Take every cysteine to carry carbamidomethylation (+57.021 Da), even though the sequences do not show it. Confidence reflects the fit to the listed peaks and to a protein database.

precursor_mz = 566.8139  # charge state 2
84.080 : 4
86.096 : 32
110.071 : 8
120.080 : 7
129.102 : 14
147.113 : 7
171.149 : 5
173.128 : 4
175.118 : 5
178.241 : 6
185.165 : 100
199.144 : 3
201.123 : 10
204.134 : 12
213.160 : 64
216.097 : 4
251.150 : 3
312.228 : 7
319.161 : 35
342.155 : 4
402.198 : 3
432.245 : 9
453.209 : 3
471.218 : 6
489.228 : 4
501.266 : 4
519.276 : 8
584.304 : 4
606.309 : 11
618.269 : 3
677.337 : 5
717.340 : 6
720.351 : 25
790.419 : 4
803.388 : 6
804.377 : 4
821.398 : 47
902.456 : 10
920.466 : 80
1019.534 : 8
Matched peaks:
  147.11 y1
  204.13 y2
  319.16 y3
  432.25 y4
  519.28 y5
  606.31 y6
  720.35 y7
  821.40 y8
  920.47 y9
  1019.53 y10
  213.16 b2
  312.23 b3
  129.10 y1-H2O
  501.27 y5-H2O
  803.39 y8-H2O
  804.38 y8-NH3
  402.20 y8-H2O++
  902.46 y9-H2O
  185.17 a2
  171.15 int. VV-CO
  173.13 int. VT-CO
  199.14 int. VV
  201.12 int. VT
  216.10 int. TN
  84.08 immonium K-NH3
  86.10 immonium L/I
Putative peptide: IVVTNSSIN[Deamidated]GK
How sure: firm, 99%
Elemental formula: C48H85N13O18
Calculated mass: 1131.6136 Da
Error: -0.3 ppm
Share of listed intensity explained: 88%
Cleavages seen: 10 of 10
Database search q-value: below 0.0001
Precursor neutral mass: 1131.613 Da

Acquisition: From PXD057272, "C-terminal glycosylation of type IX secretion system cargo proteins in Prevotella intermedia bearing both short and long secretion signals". Derived from Prevotella intermedia ATCC 25611 = DSM 20706. Experimental condition: strain: ATCC 25611; medium: brain-heart infusion and tryptic soy broth with hemin, vitamin K and cysteine; time: 24 h growth. Enzyme: trypsin. MS/MS acquired on Orbitrap Fusion Lumos.